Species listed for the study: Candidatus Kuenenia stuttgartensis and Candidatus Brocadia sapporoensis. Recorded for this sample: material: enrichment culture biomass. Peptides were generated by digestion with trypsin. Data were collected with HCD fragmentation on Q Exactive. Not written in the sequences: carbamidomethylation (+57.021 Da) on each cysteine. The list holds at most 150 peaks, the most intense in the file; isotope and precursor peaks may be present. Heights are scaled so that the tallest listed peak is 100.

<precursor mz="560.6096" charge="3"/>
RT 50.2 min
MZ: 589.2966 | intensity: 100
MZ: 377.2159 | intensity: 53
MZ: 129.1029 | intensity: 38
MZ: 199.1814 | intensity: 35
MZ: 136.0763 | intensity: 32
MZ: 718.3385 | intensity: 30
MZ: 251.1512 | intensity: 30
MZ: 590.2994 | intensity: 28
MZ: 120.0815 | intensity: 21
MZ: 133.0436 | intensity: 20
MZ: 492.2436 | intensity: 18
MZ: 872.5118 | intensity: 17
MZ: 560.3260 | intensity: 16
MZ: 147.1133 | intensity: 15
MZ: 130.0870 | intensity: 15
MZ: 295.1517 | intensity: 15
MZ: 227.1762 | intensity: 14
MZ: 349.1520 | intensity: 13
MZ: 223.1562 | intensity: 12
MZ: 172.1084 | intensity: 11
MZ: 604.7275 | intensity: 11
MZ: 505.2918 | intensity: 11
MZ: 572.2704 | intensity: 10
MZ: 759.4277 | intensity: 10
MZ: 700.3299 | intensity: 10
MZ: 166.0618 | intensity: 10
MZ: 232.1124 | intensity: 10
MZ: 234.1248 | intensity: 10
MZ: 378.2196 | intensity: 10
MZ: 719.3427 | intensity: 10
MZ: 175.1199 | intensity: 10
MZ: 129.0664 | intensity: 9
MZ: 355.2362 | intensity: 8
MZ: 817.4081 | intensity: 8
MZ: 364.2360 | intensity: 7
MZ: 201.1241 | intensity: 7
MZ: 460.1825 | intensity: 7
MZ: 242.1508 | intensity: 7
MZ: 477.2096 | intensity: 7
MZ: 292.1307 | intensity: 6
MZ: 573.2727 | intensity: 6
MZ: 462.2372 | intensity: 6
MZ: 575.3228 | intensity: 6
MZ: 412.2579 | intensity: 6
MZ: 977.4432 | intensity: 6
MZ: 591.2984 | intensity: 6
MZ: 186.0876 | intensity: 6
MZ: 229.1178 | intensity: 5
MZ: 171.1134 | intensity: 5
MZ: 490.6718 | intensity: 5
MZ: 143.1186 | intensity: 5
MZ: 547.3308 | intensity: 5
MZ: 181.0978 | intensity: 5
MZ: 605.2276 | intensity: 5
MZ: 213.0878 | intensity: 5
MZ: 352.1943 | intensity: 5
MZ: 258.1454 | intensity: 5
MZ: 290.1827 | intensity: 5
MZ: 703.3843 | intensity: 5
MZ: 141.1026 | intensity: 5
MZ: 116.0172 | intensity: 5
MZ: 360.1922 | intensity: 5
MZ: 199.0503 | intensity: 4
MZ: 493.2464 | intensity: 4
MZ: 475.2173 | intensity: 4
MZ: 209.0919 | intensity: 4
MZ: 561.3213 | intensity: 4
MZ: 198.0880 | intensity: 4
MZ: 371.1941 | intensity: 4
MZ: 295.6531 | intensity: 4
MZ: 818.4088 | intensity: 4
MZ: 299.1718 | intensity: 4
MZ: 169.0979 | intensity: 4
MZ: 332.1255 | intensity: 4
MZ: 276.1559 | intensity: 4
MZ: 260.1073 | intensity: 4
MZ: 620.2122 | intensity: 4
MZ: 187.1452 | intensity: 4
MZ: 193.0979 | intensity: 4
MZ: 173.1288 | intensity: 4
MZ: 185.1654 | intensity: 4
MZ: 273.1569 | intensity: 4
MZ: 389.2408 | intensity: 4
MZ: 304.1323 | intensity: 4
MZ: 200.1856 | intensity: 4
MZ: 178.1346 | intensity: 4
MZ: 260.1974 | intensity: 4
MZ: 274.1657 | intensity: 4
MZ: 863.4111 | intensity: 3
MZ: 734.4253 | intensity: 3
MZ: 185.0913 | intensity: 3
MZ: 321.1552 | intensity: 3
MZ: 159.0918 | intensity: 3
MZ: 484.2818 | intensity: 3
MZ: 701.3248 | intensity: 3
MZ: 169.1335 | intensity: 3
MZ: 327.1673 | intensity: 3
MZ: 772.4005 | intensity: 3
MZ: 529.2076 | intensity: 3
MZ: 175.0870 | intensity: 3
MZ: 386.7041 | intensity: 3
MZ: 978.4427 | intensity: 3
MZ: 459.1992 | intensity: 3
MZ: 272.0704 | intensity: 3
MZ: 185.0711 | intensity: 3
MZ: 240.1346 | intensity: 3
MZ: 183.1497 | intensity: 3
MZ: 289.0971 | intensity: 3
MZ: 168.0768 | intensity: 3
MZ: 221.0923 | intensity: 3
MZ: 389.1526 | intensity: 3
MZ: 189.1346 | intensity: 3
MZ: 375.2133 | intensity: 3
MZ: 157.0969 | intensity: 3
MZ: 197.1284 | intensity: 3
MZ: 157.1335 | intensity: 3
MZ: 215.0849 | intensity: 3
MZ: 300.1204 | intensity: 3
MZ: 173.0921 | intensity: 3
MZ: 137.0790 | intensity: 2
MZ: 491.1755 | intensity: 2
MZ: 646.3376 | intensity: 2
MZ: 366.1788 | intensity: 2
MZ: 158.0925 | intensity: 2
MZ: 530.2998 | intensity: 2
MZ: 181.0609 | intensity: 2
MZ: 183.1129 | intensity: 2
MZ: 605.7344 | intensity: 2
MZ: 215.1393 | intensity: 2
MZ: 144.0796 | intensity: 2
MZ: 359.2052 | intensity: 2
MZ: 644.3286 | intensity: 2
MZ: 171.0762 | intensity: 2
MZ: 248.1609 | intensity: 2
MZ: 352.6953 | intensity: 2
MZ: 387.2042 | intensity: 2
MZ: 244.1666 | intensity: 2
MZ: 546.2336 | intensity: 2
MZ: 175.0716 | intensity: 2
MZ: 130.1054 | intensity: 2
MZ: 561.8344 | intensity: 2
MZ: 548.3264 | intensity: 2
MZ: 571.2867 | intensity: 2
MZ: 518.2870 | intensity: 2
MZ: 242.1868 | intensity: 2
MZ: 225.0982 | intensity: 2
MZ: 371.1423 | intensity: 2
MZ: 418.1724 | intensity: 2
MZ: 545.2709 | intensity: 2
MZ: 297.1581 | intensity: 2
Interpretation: IIQGYQCVEPDSTR[Methyl]
Confidence: probable, 90%
Elemental formula: C71H114N20O25S
Calculated monoisotopic mass: 1678.7985 Da
Precursor mass error: +5.1 ppm
Matched intensity: 55%
Protein: Hydrazine synthase subunit alpha (kuste2861, Q1Q0T2)
Location: 491-504
Measured neutral mass: 1678.807 Da
Assigned peaks: [(589.2966, "y5"), (377.2159, "y3"), (199.1814, "a2"), (136.0763, "immonium Y"), (718.3385, "y6"), (590.2994, "y5 13C"), (133.0436, "immonium C(cam)"), (492.2436, "y4"), (295.1517, "y5^2+"), (227.1762, "b2"), (349.1520, "int. QGY"), (172.1084, "y1-17"), (572.2704, "y5-17"), (700.3299, "y6-18"), (232.1124, "int. CV-28"), (378.2196, "y3 13C"), (719.3427, "y6 13C"), (355.2362, "b3"), (817.4081, "y7"), (201.1241, "int. VE-28"), (242.1508, "int. IQ"), (477.2096, "int. QGYQ"), (292.1307, "int. YQ"), (573.2727, "y5-17 13C"), (462.2372, "int. IQGY"), (575.3228, "b5"), (412.2579, "b4"), (977.4432, "y8"), (591.2984, "y5 13C2"), (186.0876, "int. QG"), (229.1178, "int. VE"), (213.0878, "int. PD"), (290.1827, "y2"), (703.3843, "b6"), (360.1922, "y3-17"), (493.2464, "y4 13C"), (475.2173, "y4-17"), (295.6531, "y5^2+ 13C"), (818.4088, "y7 13C"), (299.1718, "int. IQG"), (260.1073, "int. CV"), (193.0979, "int. GY-28"), (273.1569, "y2-17"), (200.1856, "a2 13C"), (863.4111, "b7"), (185.0913, "int. PD-28"), (978.4427, "y8 13C"), (289.0971, "int. QC"), (221.0923, "int. GY"), (389.1526, "int. CVE"), (189.1346, "y1"), (300.1204, "int. PDS"), (137.0790, "immonium Y 13C"), (158.0925, "int. QG-28"), (359.2052, "y3-18"), (571.2867, "y5-18"), (371.1423, "int. CVE-18")]